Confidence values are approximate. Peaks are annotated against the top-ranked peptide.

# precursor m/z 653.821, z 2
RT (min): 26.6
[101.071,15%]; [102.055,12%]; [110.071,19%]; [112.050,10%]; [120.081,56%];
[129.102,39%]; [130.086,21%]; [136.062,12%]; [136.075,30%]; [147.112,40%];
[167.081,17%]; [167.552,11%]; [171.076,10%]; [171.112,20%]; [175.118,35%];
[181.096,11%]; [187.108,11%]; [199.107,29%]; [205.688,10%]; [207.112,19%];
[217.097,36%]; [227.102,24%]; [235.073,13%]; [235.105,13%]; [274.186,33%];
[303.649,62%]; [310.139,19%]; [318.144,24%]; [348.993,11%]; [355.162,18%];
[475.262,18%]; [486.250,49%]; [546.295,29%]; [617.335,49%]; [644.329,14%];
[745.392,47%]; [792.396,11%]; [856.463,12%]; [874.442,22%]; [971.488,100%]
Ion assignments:
175.118 y1
475.262 y3
546.295 y4
617.335 y5
745.392 y6
874.442 y7
971.488 y8
486.250 y8++
235.105 b2
217.097 b2-H2O
318.144 b3-H2O
207.112 a2
171.112 int. TP-CO
181.096 int. TP-H2O
199.107 int. TP
227.102 int. PE
355.162 int. PEQ
101.071 imm Q
102.055 imm E
120.081 imm F
Match: FSTPEQAAK(cm)NR
Estimated probability: 0.75
Also possible: none close
Precursor neutral mass: 1305.627 Da

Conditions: Species in the dataset: Caenorhabditis elegans and Homo sapiens. Protease used: trypsin. Spectra were acquired by HCD fragmentation; the instrument was Q Exactive HF.